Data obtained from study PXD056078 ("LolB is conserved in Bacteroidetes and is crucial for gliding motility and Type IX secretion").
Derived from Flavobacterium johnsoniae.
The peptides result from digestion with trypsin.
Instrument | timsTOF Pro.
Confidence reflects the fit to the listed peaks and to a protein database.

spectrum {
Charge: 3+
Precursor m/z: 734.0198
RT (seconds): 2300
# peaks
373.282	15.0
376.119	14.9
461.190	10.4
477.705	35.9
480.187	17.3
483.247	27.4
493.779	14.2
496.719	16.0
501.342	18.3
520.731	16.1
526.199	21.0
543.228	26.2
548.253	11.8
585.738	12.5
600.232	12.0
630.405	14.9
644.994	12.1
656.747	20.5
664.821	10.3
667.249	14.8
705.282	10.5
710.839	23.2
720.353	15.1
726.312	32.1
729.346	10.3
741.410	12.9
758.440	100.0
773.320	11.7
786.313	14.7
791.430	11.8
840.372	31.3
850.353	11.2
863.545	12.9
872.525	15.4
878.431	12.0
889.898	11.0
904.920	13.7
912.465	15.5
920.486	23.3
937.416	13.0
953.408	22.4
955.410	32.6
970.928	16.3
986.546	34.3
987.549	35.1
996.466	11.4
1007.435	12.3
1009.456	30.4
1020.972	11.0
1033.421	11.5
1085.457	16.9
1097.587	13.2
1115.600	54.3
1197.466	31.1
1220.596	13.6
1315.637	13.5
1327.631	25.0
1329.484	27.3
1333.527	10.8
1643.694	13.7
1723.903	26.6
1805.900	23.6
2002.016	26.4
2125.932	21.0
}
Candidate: YRYENNNMEDLEQQLIK
Assignment confidence: 99%
Formula: C94H146N26O33S; Theoretical neutral mass: 2199.0266 Da; Backbone bonds with an ion: 10 of 16; Protein: 2-amino-3-ketobutyrate coenzyme A ligase (kbl, A0A1J7CCG9); Precursor neutral mass: 2199.038 Da
Peak annotations: y3+ 373.282; MED internal 376.119; b7++ 477.705; y8++ 493.779; y4+ 501.342; b8++ 543.228; b10-NH3++ 656.747; b5+ 726.312; y12-NH3++ 729.346; y6-NH3+ 741.410; y6+ 758.440; b12++ 786.313; b6+ 840.372; b13++ 850.353; b15++ 970.928; y8+ 986.546; y8+ isotope 987.549; b8+ 1085.457; y9-H2O+ 1097.587; y9+ 1115.600; b9-NH3+ 1197.466